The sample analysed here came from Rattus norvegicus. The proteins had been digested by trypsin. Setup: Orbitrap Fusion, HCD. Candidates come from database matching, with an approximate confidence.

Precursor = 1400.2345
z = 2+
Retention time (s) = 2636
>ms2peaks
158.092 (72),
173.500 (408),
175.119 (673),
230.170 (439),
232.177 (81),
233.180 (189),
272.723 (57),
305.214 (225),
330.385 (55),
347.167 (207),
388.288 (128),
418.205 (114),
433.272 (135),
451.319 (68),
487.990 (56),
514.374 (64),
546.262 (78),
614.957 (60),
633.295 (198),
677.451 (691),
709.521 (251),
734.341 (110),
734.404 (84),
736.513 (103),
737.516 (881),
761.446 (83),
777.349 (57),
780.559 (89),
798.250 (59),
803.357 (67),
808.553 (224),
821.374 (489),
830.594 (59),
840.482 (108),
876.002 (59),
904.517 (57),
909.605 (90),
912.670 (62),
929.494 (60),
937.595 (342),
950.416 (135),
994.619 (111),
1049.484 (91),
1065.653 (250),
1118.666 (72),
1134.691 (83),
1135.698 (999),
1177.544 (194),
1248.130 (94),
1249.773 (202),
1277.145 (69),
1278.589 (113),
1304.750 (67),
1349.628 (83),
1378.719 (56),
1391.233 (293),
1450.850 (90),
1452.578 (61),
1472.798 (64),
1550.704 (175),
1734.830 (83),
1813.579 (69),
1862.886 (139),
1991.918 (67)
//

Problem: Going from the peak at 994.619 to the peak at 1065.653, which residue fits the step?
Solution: With a residue mass of 71.037, alanine (A) matches the gap of 71.034.

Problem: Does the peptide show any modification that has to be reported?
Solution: Yes, record a TMTpro tag on the N-terminus and a TMTpro tag on K1.

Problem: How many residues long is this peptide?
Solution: Number of residues: 23.

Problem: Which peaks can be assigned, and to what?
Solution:
| m/z | ion |
|---|---|
| 175.119 | y1 |
| 347.167 | y3 |
| 418.205 | y4 |
| 546.262 | y5 |
| 633.295 | y6 |
| 734.341 | y7 |
| 821.374 | y8 |
| 950.416 | y9 |
| 1049.484 | y10 |
| 1177.544 | y12 |
| 1278.589 | y13 |
| 1349.628 | y14 |
| 1550.704 | y16 |
| 1734.830 | y18 |
| 1862.886 | y20 |
| 1991.918 | y21 |
| 737.516 | b1 |
| 808.553 | b2 |
| 937.595 | b3 |
| 994.619 | b4 |
| 1065.653 | b5 |
| 1249.773 | b7 |
| 1450.850 | b9 |
| 840.482 | b12 2+ |
| 876.002 | b13 2+ |
| 158.092 | y1-NH3 |
| 803.357 | y8-H2O |
| 709.521 | a1 |
| 780.559 | a2 |
| 909.605 | a3 |
| 1391.233 | prec-H2O 2+ |
| 305.214 | intact tag |

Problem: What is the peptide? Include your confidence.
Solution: [+304.2071]-K[+304.2071]AEGAALSNATGAVESTSQAGDR (near certain, 99%)

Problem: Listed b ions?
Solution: b1, b2, b3, b4, b5, b7, b9, b12 and b13.